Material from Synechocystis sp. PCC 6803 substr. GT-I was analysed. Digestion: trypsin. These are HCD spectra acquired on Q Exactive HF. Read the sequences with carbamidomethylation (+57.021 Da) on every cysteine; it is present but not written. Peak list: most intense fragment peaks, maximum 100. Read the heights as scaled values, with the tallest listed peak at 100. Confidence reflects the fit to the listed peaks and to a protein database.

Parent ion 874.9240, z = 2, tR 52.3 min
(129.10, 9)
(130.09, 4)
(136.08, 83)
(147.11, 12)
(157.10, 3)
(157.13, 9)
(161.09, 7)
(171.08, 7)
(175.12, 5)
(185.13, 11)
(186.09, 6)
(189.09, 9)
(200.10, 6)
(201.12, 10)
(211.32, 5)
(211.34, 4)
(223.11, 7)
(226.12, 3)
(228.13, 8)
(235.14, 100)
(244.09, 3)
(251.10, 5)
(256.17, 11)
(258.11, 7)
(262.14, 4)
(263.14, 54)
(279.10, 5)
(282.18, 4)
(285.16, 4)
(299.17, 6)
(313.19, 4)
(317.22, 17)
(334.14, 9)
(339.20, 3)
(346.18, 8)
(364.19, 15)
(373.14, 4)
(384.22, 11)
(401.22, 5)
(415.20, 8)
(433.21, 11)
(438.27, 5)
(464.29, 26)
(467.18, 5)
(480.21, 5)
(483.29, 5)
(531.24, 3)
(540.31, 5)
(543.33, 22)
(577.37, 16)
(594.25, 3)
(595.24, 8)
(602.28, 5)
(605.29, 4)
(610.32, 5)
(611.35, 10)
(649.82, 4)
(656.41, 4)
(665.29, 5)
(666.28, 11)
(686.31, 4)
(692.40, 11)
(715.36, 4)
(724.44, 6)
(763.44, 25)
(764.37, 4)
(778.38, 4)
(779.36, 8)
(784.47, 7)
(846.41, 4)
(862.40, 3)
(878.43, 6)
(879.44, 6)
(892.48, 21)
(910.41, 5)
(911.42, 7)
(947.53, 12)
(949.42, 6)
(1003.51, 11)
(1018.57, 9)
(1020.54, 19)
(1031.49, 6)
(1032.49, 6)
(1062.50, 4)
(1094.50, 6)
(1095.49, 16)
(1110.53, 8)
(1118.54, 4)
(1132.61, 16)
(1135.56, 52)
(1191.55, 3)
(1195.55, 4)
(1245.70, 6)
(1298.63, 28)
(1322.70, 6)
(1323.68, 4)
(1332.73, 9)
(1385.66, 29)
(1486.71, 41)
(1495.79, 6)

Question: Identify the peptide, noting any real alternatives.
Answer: YVTSYDQEADIFGLK
Probability: 0.99

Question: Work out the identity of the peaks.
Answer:
y1-H2O	129.10
y1-NH3	130.09
imm(Y)	136.08
y1	147.11
int. TS-CO	161.09
int. TS-H2O	171.08
int. TS	189.09
int. VT	201.12
int. SY-CO	223.11
a2	235.14
int. DQ	244.09
int. SY	251.10
int. QE	258.11
b2	263.14
int. YD	279.10
y3	317.22
b3-H2O	346.18
b3	364.19
int. DQE	373.14
b4-H2O	433.21
y4	464.29
int. TSYD	467.18
y5	577.37
y11^2	649.82
y6	692.40
y7	763.44
y8	892.48
y9-NH3	1003.51
y9	1020.54
y10-NH3	1118.54
y10	1135.56
y11	1298.63
y12	1385.66
y13	1486.71